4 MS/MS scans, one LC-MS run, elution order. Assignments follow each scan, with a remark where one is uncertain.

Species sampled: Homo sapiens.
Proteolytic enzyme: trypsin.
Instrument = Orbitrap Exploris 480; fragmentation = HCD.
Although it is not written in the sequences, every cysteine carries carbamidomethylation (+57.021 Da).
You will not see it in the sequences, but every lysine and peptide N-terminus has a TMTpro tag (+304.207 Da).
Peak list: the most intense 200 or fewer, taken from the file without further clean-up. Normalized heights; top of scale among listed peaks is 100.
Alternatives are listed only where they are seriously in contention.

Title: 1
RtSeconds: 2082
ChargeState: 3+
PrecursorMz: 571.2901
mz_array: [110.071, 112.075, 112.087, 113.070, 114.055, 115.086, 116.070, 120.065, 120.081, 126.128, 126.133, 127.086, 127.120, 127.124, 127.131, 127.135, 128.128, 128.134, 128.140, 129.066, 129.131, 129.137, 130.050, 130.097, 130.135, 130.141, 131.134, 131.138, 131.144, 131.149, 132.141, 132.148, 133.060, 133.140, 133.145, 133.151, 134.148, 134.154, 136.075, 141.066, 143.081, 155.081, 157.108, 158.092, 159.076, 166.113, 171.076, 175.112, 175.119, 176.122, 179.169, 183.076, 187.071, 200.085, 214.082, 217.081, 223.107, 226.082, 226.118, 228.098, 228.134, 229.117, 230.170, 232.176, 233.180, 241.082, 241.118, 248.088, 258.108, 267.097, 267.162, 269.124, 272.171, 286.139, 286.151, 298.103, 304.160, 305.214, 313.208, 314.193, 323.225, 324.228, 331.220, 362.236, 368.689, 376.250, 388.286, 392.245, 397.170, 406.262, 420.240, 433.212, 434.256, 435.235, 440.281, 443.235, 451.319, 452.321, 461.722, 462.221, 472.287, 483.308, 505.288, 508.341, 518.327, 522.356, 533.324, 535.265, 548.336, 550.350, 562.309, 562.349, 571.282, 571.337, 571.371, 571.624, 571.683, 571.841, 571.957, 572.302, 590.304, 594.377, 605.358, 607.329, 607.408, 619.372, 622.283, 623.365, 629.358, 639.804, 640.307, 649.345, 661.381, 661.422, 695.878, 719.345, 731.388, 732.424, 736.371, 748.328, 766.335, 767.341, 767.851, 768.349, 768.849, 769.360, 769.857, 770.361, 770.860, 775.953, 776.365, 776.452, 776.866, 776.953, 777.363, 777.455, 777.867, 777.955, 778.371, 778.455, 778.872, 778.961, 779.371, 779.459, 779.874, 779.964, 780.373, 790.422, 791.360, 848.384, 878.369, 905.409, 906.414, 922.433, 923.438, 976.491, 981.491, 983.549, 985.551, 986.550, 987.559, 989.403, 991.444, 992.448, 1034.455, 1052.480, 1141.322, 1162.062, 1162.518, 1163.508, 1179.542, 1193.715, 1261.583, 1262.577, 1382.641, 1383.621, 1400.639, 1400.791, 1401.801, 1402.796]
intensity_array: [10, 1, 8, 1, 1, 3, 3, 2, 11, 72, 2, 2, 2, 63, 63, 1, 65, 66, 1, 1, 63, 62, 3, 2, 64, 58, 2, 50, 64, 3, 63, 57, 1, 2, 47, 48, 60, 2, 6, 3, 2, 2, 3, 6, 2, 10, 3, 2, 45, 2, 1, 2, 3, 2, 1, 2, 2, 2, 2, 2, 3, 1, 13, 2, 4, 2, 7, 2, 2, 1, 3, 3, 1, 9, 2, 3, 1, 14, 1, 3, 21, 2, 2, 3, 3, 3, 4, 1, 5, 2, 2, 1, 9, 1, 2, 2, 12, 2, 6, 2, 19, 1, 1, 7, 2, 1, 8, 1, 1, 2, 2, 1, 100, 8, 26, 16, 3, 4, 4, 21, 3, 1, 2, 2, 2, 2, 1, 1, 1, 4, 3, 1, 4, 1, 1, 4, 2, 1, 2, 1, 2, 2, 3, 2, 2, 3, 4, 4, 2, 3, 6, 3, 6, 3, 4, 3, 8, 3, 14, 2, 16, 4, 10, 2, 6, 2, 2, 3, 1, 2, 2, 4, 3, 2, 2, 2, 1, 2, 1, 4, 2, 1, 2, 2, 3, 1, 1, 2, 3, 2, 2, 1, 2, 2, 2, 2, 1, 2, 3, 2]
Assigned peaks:
  175.119 y1
  331.220 y2
  166.113 y2 2+
  607.329 y4
  736.371 y5
  368.689 y5 2+
  433.212 y6 2+
  922.433 y7
  461.722 y7 2+
  1179.542 y9
  639.804 y10 2+
  434.256 b1
  533.324 b2
  661.381 b3
  790.422 b4
  976.491 b6
  157.108 y1-H2O
  158.092 y1-NH3
  313.208 y2-H2O
  314.193 y2-NH3
  443.235 y3-NH3
  590.304 y4-NH3
  719.345 y5-NH3
  848.384 y6-NH3
  905.409 y7-NH3
  1034.455 y8-NH3
  1162.518 y9-NH3
  1261.583 y10-NH3
  406.262 a1
  112.087 R-NH3 immonium
  120.081 F immonium
  305.214 cleaved tag
  126.128 reporter ion
  126.133 reporter ion
  127.120 reporter ion
  127.124 reporter ion
  127.131 reporter ion
  127.135 reporter ion
  128.128 reporter ion
  128.134 reporter ion
  128.140 reporter ion
  129.131 reporter ion
  129.137 reporter ion
  130.135 reporter ion
  130.141 reporter ion
  131.134 reporter ion
  131.138 reporter ion
  131.144 reporter ion
  131.149 reporter ion
  132.141 reporter ion
  132.148 reporter ion
  133.140 reporter ion
  133.145 reporter ion
  133.151 reporter ion
  134.148 reporter ion
  134.154 reporter ion
  176.122 y1 iso1
  462.221 y7 2+ iso1
  640.307 y10 2+ iso1
  906.414 y7-NH3 iso1
  923.438 y7 iso1
  1262.577 y10-NH3 iso1
Leading candidate: EVQQ(deam)GEEFERR (0.99)

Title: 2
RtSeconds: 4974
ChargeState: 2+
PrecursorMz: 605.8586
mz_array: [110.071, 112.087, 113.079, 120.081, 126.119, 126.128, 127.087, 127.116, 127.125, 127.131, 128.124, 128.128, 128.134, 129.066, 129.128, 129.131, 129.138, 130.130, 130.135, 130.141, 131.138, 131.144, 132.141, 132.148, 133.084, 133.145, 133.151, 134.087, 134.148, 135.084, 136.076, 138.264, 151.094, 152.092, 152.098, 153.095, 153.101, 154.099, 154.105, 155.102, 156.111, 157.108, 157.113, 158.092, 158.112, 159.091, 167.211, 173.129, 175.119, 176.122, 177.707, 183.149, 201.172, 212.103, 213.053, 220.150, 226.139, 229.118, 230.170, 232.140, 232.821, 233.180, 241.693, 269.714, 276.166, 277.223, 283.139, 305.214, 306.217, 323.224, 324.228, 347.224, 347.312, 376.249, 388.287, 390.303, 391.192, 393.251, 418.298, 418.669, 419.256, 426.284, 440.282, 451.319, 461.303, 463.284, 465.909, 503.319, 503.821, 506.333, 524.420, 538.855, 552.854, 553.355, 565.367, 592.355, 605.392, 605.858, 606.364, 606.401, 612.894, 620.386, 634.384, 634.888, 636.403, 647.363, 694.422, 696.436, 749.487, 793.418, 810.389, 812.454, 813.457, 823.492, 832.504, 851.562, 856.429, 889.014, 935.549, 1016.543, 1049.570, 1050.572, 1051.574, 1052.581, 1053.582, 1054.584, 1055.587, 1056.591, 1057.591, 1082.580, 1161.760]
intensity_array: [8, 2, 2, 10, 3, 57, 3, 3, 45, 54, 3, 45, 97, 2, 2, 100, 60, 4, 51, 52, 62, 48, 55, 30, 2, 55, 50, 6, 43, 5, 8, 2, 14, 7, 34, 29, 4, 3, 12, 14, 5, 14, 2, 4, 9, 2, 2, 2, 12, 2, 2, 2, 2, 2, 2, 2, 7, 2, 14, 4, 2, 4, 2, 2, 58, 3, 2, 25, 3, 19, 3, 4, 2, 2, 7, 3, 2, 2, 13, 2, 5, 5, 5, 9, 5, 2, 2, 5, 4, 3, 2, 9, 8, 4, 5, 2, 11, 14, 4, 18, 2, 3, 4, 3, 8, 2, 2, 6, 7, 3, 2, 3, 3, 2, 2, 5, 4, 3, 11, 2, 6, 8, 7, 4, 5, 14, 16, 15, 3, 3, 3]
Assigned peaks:
  175.119 y1
  276.166 y2
  391.192 y3
  793.418 y7
  418.298 b1
  565.367 b2
  636.403 b3
  749.487 b4
  935.549 b6
  157.108 y1-H2O
  158.092 y1-NH3
  390.303 a1
  605.858 p 2+
  112.087 R-NH3 immonium
  120.081 F immonium
  305.214 cleaved tag
  126.119 reporter ion
  126.128 reporter ion
  127.125 reporter ion
  127.131 reporter ion
  128.124 reporter ion
  128.128 reporter ion
  128.134 reporter ion
  129.128 reporter ion
  129.131 reporter ion
  129.138 reporter ion
  130.130 reporter ion
  130.135 reporter ion
  130.141 reporter ion
  131.138 reporter ion
  131.144 reporter ion
  132.141 reporter ion
  132.148 reporter ion
  133.145 reporter ion
  133.151 reporter ion
  134.148 reporter ion
  176.122 y1 iso1
  306.217 cleaved tag iso1
  606.364 p 2+ iso1
Leading candidate: LFALAN(deam)TR (0.99)

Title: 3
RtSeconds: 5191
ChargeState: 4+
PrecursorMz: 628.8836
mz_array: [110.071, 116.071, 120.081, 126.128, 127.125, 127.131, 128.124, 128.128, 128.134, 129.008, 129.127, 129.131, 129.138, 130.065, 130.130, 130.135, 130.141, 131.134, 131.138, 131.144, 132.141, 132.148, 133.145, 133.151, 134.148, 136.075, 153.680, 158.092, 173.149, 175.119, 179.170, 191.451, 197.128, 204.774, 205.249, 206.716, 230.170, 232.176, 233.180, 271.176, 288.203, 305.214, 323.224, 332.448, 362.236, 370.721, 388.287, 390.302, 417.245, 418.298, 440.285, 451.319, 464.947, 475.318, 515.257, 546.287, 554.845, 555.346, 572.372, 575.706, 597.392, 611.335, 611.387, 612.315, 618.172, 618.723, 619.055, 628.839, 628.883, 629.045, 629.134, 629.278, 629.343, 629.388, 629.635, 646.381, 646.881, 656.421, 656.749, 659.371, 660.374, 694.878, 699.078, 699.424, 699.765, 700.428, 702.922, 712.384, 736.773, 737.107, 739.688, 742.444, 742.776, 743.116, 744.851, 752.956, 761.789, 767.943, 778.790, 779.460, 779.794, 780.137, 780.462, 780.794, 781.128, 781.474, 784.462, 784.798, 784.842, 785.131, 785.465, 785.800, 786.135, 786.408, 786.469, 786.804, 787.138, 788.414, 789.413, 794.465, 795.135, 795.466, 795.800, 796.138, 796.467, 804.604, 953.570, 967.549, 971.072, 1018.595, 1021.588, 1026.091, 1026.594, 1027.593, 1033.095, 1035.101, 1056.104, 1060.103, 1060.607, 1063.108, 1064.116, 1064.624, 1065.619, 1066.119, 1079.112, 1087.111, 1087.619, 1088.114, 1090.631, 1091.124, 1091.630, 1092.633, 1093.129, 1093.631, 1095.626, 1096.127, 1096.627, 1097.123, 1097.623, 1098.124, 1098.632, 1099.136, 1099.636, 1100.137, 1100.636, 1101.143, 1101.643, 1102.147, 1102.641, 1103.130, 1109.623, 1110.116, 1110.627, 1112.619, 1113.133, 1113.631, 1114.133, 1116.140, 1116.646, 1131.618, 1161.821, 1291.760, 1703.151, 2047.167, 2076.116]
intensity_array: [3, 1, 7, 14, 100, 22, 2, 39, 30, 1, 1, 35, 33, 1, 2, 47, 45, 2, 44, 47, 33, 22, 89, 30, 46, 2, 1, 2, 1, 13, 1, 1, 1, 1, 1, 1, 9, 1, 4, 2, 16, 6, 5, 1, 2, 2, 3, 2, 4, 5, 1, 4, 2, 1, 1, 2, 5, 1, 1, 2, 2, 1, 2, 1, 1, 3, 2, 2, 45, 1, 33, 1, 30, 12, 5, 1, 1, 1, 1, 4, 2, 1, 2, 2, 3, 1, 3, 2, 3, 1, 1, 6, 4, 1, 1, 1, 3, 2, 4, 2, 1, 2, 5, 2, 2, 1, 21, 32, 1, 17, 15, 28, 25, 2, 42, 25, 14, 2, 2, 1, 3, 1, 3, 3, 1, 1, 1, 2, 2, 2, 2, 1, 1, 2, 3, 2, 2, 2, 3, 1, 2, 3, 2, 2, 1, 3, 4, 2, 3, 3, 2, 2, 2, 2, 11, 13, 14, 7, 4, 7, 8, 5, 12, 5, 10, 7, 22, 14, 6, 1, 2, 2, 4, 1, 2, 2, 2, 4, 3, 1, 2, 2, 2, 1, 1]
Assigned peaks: none
Leading candidate: unidentified

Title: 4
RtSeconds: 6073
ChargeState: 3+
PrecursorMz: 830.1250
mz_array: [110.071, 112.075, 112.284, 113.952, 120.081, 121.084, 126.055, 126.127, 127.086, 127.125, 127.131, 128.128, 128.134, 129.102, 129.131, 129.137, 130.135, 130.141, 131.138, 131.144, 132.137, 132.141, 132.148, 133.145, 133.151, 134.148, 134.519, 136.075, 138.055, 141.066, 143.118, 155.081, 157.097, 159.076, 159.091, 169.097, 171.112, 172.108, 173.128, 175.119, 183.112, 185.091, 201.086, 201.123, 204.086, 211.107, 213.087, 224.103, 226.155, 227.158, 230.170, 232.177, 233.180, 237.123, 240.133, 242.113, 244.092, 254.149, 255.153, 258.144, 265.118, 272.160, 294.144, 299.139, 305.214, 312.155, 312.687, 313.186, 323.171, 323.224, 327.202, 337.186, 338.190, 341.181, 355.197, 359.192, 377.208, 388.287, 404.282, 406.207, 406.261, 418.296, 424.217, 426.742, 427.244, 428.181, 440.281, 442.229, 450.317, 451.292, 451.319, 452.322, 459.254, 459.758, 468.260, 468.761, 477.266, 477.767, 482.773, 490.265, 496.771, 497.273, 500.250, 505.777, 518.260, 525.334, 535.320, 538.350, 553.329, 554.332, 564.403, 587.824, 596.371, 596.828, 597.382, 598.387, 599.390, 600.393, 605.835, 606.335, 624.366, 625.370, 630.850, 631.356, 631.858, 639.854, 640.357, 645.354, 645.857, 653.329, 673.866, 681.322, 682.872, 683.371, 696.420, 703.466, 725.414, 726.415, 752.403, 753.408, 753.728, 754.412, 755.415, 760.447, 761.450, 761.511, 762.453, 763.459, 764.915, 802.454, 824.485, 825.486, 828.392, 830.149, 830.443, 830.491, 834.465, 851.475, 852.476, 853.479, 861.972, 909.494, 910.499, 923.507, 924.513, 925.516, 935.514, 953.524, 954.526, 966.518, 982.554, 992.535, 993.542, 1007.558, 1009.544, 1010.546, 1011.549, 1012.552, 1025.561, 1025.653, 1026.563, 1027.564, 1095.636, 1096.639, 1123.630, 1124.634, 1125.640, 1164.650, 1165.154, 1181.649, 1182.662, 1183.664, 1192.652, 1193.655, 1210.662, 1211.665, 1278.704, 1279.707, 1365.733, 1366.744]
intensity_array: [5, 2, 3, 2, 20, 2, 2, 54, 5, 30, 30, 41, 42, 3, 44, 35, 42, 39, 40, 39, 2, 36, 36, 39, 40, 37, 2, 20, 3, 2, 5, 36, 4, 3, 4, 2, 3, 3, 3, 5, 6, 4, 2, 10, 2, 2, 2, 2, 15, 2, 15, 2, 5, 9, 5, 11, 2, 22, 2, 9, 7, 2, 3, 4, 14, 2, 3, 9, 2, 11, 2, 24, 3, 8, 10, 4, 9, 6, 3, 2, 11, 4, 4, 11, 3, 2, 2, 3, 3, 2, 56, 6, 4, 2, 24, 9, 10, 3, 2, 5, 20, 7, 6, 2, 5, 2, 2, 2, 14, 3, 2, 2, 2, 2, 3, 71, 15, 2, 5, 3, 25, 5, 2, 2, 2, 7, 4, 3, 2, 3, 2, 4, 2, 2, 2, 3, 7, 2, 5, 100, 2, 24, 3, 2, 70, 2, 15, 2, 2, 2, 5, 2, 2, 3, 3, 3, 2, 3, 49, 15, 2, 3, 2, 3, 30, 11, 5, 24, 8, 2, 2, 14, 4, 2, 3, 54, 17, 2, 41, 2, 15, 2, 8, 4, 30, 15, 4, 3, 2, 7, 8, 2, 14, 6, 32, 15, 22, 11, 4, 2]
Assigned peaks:
  451.319 y1
  598.387 y2
  761.450 y3
  924.513 y4
  1025.561 y5
  1181.649 y7
  1278.704 y8
  639.854 y8 2+
  1365.733 y9
  406.261 b1
  553.329 b2
  624.366 b3
  753.408 b4
  852.476 b5
  953.524 b6
  1010.546 b7
  1123.630 b8
  1210.662 b9
  1007.558 y5-H2O
  630.850 y8-H2O 2+
  535.320 b2-H2O
  834.465 b5-H2O
  935.514 b6-H2O
  992.535 b7-H2O
  1192.652 b9-H2O
  525.334 a2
  596.371 a3
  725.414 a4
  824.485 a5
  982.554 a7
  1095.636 a8
  1182.662 a9
  127.086 int(PG-CO)
  129.102 int(GV-CO)
  141.066 int(TG-H2O)
  143.118 int(GL-CO)
  155.081 int(PG)
  157.097 int(GV)
  159.076 int(TG)
  171.112 int(GL)
  173.128 int(VT-CO)
  183.112 int(VT-H2O)
  185.091 int(SP)
  201.086 int(AE)
  201.123 int(VT)
  224.103 int(SPG-H2O)
  237.123 int(TY-CO)
  240.133 int(VTG-H2O)
  242.113 int(SPG)
  254.149 int(PGV)
  258.144 int(VTG)
  265.118 int(TY)
  272.160 int(TGL)
  341.181 int(SPGV)
  355.197 int(GLSP)
  359.192 int(TGLS)
  428.181 int(TYY)
  518.260 int(PGVTY)
  681.322 int(PGVTYY)
  120.081 F immonium
  136.075 Y immonium
  305.214 cleaved tag
  126.127 reporter ion
  127.125 reporter ion
  127.131 reporter ion
  128.128 reporter ion
  128.134 reporter ion
  129.131 reporter ion
  129.137 reporter ion
  130.135 reporter ion
  130.141 reporter ion
  131.138 reporter ion
  131.144 reporter ion
  132.137 reporter ion
  132.141 reporter ion
  132.148 reporter ion
  133.145 reporter ion
  133.151 reporter ion
  134.148 reporter ion
  121.084 F immonium iso1
  255.153 int(PGV) iso1
  452.322 y1 iso1
  554.332 b2 iso1
  599.390 y2 iso1
  600.393 y2 iso2
  625.370 b3 iso1
  631.356 y8-H2O 2+ iso1
  631.858 y8-H2O 2+ iso2
  640.357 y8 2+ iso1
  726.415 a4 iso1
  754.412 b4 iso1
  755.415 b4 iso2
  762.453 y3 iso1
  763.459 y3 iso2
  825.486 a5 iso1
  853.479 b5 iso1
  925.516 y4 iso1
  954.526 b6 iso1
  993.542 b7-H2O iso1
  1011.549 b7 iso1
  1012.552 b7 iso2
  1026.563 y5 iso1
  1027.564 y5 iso2
  1096.639 a8 iso1
  1124.634 b8 iso1
  1125.640 b8 iso2
  1183.664 a9 iso1
  1193.655 b9-H2O iso1
  1211.665 b9 iso1
  1279.707 y8 iso1
  1366.744 y9 iso1
Leading candidate: TFAEVTGLSPGVTYYFK (0.99)